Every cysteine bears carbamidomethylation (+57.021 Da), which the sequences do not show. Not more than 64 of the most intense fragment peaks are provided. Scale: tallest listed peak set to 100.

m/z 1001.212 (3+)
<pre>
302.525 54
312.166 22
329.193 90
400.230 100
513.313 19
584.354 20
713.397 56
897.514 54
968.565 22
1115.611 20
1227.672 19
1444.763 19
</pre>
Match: VGSGGVMLPNHSPLIVAEQFAALEALAPGR [0.45]; VGSGGVMLPNHSPLIVAEQFAALEAIAPGR [0.45]
Peak assignments (first sequence): 312.166 is y3-NH3, 329.193 is y3, 400.230 is y4, 513.313 is y5, 584.354 is y6, 713.397 is y7, 897.514 is y9, 968.565 is y10, 1115.611 is y11

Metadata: The sample material stems from Microbacterium sp. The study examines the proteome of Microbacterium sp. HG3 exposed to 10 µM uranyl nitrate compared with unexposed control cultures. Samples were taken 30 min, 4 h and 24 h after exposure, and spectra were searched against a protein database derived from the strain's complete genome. Conditions of this sample: strain: HG3. The protein sample was treated with trypsin for digestion. MS/MS acquired on Q Exactive HF.